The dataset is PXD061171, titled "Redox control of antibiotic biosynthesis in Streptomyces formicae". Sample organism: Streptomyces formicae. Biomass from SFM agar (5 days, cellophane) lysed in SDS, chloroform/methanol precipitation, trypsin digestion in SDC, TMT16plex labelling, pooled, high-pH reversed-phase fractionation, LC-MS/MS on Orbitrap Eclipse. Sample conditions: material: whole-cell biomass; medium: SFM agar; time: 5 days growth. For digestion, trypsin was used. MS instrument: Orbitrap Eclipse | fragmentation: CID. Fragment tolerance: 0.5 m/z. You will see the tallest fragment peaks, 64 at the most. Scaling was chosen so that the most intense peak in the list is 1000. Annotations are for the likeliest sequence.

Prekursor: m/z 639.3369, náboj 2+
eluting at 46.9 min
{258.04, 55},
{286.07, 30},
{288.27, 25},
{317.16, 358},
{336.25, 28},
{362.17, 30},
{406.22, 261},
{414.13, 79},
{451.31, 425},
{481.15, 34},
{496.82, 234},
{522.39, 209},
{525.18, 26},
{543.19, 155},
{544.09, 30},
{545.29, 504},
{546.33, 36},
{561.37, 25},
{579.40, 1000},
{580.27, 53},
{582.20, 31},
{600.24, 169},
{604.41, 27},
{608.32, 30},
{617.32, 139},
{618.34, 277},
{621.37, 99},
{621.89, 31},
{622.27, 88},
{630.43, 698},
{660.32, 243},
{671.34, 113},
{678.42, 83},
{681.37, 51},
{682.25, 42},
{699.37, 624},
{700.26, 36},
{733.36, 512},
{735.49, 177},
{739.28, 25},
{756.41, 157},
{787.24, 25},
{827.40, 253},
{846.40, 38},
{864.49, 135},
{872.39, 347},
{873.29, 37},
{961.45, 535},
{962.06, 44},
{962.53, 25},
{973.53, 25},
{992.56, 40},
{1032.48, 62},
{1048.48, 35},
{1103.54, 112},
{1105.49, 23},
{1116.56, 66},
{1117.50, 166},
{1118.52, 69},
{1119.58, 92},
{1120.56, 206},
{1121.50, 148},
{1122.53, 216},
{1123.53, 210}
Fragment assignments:
317.16	y3
406.22	b1
414.13	y4-H2O
545.29	y5
546.33	y5 M+1
600.24	b3-H2O
618.34	b3
630.43	prec-H2O²⁺
660.32	y6
733.36	b4
846.40	b5
872.39	y8
873.29	y8 M+1
961.45	b6
1032.48	b7
1103.54	b8
Proposed peptide: (tmtpro)-TPDDLDAAR
Conf.: secure, 99%
Precursor mass error: +0.7 ppm
Intensity explained: 42%
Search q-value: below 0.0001
Neutral mass: 1276.659 Da
Residues whose order the peaks leave open: P2-D3